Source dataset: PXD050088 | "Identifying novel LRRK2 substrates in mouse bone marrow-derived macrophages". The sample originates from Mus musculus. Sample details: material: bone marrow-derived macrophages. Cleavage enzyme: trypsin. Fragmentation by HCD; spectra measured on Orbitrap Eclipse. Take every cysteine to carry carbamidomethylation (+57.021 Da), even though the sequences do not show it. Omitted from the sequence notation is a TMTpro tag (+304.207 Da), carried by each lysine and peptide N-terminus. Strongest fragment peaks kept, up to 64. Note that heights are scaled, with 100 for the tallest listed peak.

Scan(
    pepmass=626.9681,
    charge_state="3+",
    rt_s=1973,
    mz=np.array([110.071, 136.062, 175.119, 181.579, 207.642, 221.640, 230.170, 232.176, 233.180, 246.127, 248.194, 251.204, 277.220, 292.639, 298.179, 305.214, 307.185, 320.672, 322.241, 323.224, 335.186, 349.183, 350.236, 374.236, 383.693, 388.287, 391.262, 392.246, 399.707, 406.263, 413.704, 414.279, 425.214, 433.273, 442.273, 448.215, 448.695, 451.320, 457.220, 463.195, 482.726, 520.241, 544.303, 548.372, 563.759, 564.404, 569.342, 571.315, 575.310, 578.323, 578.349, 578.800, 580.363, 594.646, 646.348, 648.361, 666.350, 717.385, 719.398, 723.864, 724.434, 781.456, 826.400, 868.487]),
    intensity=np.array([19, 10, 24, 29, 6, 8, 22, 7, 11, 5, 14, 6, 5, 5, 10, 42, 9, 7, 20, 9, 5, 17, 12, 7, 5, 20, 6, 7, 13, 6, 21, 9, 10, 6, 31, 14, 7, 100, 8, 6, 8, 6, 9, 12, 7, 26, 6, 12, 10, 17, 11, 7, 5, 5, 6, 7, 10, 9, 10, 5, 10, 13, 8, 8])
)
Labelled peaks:
y1 +K: 451.320
y2 +I: 564.404
y3 +C: 724.434
y4 +G: 781.456
y5 +S: 868.487
b1 +H: 442.273
b1^2: 221.640
b2 +E: 571.315
b3-98^2: 320.672
b4-98^2: 349.183
b5-98: 826.400
b5-98^2: 413.704
b6-98^2: 457.220
a1: 414.279
imm. H: 110.071
tag ion: 305.214
Candidates:
  HES[+79.9663]GESSGCIK (99%)
Mods: phosphorylation on S3
Theoretical neutral mass: 1877.8840 Da
Precursor mass error: -0.8 ppm
Bond coverage: 7 of 10
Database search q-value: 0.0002
Precursor neutral mass: 1877.882 Da
Residues whose order the peaks leave open: S3-S6